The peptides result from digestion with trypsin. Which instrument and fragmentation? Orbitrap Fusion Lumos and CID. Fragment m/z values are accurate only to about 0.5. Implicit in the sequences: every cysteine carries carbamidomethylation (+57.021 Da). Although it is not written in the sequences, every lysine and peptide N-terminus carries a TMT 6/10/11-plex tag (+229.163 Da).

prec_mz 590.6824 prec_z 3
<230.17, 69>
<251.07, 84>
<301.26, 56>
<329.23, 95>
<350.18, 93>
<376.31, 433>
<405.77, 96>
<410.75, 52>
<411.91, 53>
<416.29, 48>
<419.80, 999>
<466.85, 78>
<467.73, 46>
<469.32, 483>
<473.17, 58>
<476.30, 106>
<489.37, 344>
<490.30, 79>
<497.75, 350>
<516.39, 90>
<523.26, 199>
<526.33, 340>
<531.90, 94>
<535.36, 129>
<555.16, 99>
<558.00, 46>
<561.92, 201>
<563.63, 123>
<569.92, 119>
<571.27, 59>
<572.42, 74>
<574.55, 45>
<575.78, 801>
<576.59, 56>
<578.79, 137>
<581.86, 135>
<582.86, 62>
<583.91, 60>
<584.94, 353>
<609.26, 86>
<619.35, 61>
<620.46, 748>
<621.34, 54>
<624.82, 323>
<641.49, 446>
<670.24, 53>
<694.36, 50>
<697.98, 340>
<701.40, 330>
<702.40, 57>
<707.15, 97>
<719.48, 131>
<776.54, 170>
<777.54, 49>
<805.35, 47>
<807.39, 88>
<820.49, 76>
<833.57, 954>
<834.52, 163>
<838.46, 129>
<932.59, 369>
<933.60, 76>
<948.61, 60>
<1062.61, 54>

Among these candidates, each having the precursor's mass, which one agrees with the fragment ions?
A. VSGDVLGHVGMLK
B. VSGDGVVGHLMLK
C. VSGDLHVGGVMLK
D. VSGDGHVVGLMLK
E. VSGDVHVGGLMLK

Choice C (VSGDLHVGGVMLK).

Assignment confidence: confident, 99%
Assignments:
419.80  b6++
833.57  y6
575.78  b10++
620.46  y3
469.32  b7++
641.49  b11++
376.31  y1
932.59  y7
584.94  prec-H2O+++
497.75  b8++
489.37  y2
526.33  b9++
697.98  b12++
701.40  b5
776.54  y5
834.52  y6 iso1
719.48  y4
838.46  b6
535.36  y8++
329.23  b1
490.30  y2 iso1
466.85  y7++
820.49  b6-H2O
933.60  y7 iso1
473.17  b3
702.40  b5 iso1
301.26  a1
621.34  y3 iso1
410.75  b6-H2O++
777.54  y5 iso1
416.29  b2